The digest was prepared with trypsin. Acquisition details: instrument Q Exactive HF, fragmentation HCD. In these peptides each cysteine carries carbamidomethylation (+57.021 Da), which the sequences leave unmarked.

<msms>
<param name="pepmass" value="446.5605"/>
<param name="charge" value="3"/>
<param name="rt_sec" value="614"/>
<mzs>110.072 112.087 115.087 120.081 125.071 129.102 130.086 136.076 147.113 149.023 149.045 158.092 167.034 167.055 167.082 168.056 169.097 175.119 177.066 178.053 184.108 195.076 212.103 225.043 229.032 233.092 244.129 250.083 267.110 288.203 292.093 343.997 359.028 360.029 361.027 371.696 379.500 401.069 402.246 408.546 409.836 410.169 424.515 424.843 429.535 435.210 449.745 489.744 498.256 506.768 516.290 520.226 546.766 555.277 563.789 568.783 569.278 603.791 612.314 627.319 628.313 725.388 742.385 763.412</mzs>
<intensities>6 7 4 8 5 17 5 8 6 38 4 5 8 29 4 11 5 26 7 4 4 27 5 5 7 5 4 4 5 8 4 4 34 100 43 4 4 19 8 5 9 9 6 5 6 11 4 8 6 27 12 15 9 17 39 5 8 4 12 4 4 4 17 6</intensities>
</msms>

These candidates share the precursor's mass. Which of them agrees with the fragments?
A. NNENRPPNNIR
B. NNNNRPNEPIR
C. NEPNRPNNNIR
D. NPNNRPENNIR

D, that is, NPNNRPENNIR. Number of matched b and y ions: 5 for A, 4 for B, 5 for C and 11 for D.

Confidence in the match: secure
Peaks accounted for: y1 (175.119), y2 (288.203), y3 (402.246), y4 (516.290), y6 (742.385), y6^2+ (371.696), y7^2+ (449.745), y8^2+ (506.768), y9^2+ (563.789), y10^2+ (612.314), y10^3+ (408.546), b2 (212.103), y1-NH3 (158.092), y5-H2O (627.319), y8-NH3^2+ (498.256), y9-NH3^2+ (555.277), b2-NH3 (195.076), a2 (184.108), imm. R-NH3 (112.087)